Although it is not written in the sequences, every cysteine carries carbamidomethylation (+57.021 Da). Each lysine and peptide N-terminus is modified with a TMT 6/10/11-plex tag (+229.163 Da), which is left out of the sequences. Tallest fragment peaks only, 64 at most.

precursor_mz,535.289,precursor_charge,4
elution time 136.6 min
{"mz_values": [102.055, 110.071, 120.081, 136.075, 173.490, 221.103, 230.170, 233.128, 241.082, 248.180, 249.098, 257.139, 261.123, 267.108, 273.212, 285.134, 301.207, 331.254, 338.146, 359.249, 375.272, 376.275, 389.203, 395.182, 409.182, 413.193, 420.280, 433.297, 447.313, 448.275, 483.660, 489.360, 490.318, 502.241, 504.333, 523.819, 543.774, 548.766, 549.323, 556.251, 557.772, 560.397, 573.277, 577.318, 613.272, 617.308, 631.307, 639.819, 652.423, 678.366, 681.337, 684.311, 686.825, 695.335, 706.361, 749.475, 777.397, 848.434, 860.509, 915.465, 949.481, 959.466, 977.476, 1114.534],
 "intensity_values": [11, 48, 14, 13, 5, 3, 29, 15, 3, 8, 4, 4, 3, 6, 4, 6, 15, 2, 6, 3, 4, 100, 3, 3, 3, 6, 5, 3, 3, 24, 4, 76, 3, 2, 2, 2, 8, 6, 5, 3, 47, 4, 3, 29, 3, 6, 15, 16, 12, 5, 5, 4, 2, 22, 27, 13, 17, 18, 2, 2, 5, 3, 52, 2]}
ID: AFEEAAEHFQPYIK 99%
Modifications: only the fixed ones | Calculated monoisotopic mass: 2137.1250 Da | Share of listed intensity explained: 86% | Precursor neutral mass: 2137.127 Da | Order not fixed by the main ion series: none
Fragment annotation:
y1 376.28
y2 489.36
y3 652.42
y4 749.48
b1 301.21
b2 448.28
b3 577.32
b4 706.36
b5 777.40
b6 848.43
b7 977.48
b8 1114.53
b8^2 557.77
b9^2 631.31
b10^2 695.34
y1-17 359.25
y5-17 860.51
b7-18 959.47
b8-18^2 548.77
b10-17^2 686.83
a1 273.21
a2 420.28
a3 549.32
a4 678.37
a7 949.48
int. PY-28 233.13
int. EH-18 249.10
int. HF-28 257.14
int. PY 261.12
int. EH 267.11
int. HF 285.13
int. AEH 338.15
int. AAEH 409.18
int. HFQ 413.19
imm(E) 102.06
imm(H) 110.07
imm(F) 120.08
imm(Y) 136.08
tag ion 230.17

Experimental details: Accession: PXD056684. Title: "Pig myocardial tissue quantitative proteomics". The sample derives from Sus scrofa domesticus. Sample conditions: strain: Large White; material: myocardial tissue. Protein digestion was performed with trypsin. Recorded with HCD fragmentation (instrument: Orbitrap Fusion).